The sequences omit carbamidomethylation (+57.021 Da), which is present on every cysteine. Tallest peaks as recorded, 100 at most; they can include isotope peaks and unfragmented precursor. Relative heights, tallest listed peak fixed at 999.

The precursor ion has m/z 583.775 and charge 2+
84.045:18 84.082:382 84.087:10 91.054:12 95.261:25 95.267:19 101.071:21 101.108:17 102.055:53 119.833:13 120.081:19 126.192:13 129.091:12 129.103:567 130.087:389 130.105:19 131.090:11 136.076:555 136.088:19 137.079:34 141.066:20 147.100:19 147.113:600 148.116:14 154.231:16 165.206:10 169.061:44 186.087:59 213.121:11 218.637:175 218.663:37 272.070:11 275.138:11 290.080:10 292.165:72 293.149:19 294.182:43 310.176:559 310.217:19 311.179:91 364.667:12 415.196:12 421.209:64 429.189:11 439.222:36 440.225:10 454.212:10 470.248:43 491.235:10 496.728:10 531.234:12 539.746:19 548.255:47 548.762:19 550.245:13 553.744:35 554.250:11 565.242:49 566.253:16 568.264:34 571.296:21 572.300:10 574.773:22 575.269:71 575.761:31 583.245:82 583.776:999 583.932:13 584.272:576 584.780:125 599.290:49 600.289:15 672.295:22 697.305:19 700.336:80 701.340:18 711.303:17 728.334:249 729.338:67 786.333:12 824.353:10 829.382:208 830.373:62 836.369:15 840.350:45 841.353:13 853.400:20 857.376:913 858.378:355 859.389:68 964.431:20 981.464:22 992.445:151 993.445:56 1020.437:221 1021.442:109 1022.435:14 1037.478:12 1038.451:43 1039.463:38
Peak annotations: {"147.113": "y1 +K", "310.176": "y2 +Y", "439.222": "y3 +E", "568.264": "y4 +E", "697.305": "y5 +E", "853.400": "y6 +R", "981.464": "y7 +Q", "491.235": "y7^2", "548.255": "y8^2 +N", "186.087": "b2 +AN", "470.248": "b4 +QR", "599.290": "b5 +E", "728.334": "b6 +E", "364.667": "b6^2", "857.376": "b7 +E", "429.189": "b7^2", "1020.437": "b8 +Y", "129.103": "y1-H2O", "130.087": "y1-NH3", "292.165": "y2-H2O", "293.149": "y2-NH3", "421.209": "y3-H2O", "550.245": "y4-H2O", "964.431": "y7-NH3", "539.746": "y8-NH3^2", "169.061": "b2-NH3", "711.303": "b6-NH3", "840.350": "b7-NH3", "571.296": "a5", "700.336": "a6", "829.382": "a7", "992.445": "a8", "574.773": "prec-H2O^2", "575.269": "prec-NH3^2", "583.776": "prec^2", "415.196": "internal REE", "84.045": "imm(E-H2O)", "84.082": "imm(K-NH3)", "101.071": "imm(Q)", "101.108": "imm(K)", "102.055": "imm(E)", "136.076": "imm(Y)", "130.105": "y1-H2O M+1", "131.090": "y1-NH3 M+1", "137.079": "imm(Y) M+1", "148.116": "y1 M+1", "311.179": "y2 M+1", "440.225": "y3 M+1", "548.762": "y8^2 M+1", "572.300": "a5 M+1", "600.289": "b5 M+1", "701.340": "a6 M+1", "729.338": "b6 M+1", "841.353": "b7-NH3 M+1", "858.378": "b7 M+1", "859.389": "b7 M+2", "993.445": "a8 M+1", "1021.442": "b8 M+1"}
Candidate: ANQREEEYK (0.99)
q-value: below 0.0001
Precursor neutral mass: 1165.535 Da

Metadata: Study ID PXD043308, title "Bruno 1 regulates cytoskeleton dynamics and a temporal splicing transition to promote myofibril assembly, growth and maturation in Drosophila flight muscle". The sample was taken from Drosophila melanogaster. Experimental condition: material: flight muscle. enzyme=trypsin. Which instrument and fragmentation? Q Exactive HF and HCD.